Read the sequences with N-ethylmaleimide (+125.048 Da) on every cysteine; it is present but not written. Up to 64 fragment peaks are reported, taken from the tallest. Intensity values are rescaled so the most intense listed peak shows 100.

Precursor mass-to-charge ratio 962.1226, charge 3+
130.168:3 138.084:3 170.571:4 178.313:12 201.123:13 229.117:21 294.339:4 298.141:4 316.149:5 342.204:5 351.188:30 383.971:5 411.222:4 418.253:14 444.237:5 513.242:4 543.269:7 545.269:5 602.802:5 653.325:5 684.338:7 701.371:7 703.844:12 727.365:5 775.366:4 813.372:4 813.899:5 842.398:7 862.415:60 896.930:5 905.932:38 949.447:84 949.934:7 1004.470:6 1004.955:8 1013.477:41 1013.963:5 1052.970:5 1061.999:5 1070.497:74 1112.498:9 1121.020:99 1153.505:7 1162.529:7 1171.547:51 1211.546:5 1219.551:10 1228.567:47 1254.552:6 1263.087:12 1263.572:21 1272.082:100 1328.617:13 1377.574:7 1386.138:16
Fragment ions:
mz,ion
418.253,y3+ +SRR
701.371,y6+ +PAD
351.188,y6++
444.237,y8++ +SV
602.802,y11++ +STE
653.325,y12++ +T
703.844,y13++ +T
862.415,y16++ +PGY
905.932,y17++ +S
949.447,y18++ +S
1013.477,y19++ +Q
1070.497,y20++ +N
1121.020,y21++ +T
1171.547,y22++ +T
1228.567,y23++ +N
1272.082,y24++ +S
1328.617,y25++ +I
1386.138,y26++ +D
229.117,b2+ +ID
342.204,b3+ +I
684.338,y6-NH3+
896.930,y17-H2O++
1004.470,y19-H2O++
1004.955,y19-NH3++
1112.498,y21-NH3++
1162.529,y22-H2O++
1219.551,y23-H2O++
1263.087,y24-H2O++
1263.572,y24-NH3++
411.222,b4-H2O+
727.365,b7-H2O+
842.398,b8-NH3+
201.123,a2+
298.141,int. DIS-H2O
316.149,int. DIS
Proposed sequence: IDISNTTNQSSPGYTTSTESVPADSRR, 99%
Bond coverage: 17 of 26
Stretches of unproven order: P12-Y14, S17-E19, S20-V21, P22-D24, S25-R27

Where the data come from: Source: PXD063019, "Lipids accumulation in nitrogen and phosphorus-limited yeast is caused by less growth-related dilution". Species listed for the study: Yarrowia lipolytica and Rhodotorula toruloides. Recorded for this sample: strain: IFO0880; material: cells; method: label-free data-dependent acquisition, Orbitrap Fusion Lumos. The digest was prepared with trypsin. Fragmentation was carried out by HCD.